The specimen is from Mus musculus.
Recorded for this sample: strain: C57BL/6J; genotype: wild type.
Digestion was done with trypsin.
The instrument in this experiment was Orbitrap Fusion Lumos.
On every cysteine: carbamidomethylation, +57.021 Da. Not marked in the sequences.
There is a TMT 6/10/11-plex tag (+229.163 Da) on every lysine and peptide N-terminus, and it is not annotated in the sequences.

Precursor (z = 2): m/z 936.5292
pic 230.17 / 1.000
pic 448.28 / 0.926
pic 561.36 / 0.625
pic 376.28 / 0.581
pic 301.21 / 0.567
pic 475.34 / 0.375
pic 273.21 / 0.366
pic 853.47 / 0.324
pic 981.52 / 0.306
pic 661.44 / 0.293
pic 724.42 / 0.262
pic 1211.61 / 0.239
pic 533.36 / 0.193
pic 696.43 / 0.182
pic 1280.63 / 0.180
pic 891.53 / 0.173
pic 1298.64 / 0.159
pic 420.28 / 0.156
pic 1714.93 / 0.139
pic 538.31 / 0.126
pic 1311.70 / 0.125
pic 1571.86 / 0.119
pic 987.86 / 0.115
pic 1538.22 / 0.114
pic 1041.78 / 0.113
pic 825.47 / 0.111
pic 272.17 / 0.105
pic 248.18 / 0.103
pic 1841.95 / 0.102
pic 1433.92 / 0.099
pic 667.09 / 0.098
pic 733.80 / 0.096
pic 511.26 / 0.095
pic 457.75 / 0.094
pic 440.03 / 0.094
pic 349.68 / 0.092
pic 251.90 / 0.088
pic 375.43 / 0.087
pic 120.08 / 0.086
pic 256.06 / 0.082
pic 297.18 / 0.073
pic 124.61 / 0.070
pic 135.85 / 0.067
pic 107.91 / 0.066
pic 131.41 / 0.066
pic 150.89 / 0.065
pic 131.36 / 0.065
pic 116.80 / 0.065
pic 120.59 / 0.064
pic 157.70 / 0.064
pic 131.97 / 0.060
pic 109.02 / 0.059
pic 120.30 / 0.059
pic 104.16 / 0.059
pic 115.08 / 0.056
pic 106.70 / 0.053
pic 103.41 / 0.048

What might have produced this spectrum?
AFLYEQTESVVK (99%)

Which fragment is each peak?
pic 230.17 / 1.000 [intact tag]
pic 448.28 / 0.926 [b(2)]
pic 561.36 / 0.625 [b(3)]
pic 376.28 / 0.581 [y(1)]
pic 301.21 / 0.567 [b(1)]
pic 475.34 / 0.375 [y(2)]
pic 273.21 / 0.366 [a(1)]
pic 853.47 / 0.324 [b(5)]
pic 981.52 / 0.306 [b(6)]
pic 661.44 / 0.293 [y(4)]
pic 724.42 / 0.262 [b(4)]
pic 1211.61 / 0.239 [b(8)]
pic 533.36 / 0.193 [a(3)]
pic 696.43 / 0.182 [a(4)]
pic 1280.63 / 0.180 [b(9)-H2O]
pic 891.53 / 0.173 [y(6)]
pic 1298.64 / 0.159 [b(9)]
pic 420.28 / 0.156 [a(2)]
pic 1714.93 / 0.139 [?]
pic 538.31 / 0.126 [?]
pic 1311.70 / 0.125 [y(9)]
pic 1571.86 / 0.119 [y(11)]
pic 987.86 / 0.115 [?]
pic 1538.22 / 0.114 [?]
pic 1041.78 / 0.113 [?]
pic 825.47 / 0.111 [a(5)]
pic 272.17 / 0.105 [?]
pic 248.18 / 0.103 [?]
pic 1841.95 / 0.102 [?]
pic 1433.92 / 0.099 [?]
pic 667.09 / 0.098 [?]
pic 733.80 / 0.096 [?]
pic 511.26 / 0.095 [?]
pic 457.75 / 0.094 [?]
pic 440.03 / 0.094 [?]
pic 349.68 / 0.092 [?]
pic 251.90 / 0.088 [?]
pic 375.43 / 0.087 [?]
pic 120.08 / 0.086 [immonium F]
pic 256.06 / 0.082 [?]
pic 297.18 / 0.073 [?]
pic 124.61 / 0.070 [?]
pic 135.85 / 0.067 [?]
pic 107.91 / 0.066 [?]
pic 131.41 / 0.066 [?]
pic 150.89 / 0.065 [?]
pic 131.36 / 0.065 [?]
pic 116.80 / 0.065 [?]
pic 120.59 / 0.064 [?]
pic 157.70 / 0.064 [?]
pic 131.97 / 0.060 [?]
pic 109.02 / 0.059 [?]
pic 120.30 / 0.059 [?]
pic 104.16 / 0.059 [?]
pic 115.08 / 0.056 [?]
pic 106.70 / 0.053 [?]
pic 103.41 / 0.048 [?]

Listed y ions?
y1, y2, y4, y6, y9 and y11.

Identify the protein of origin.
Ras GTPase-activating-like protein IQGAP2 (Iqgap2, Q3UQ44), residues 685 to 696.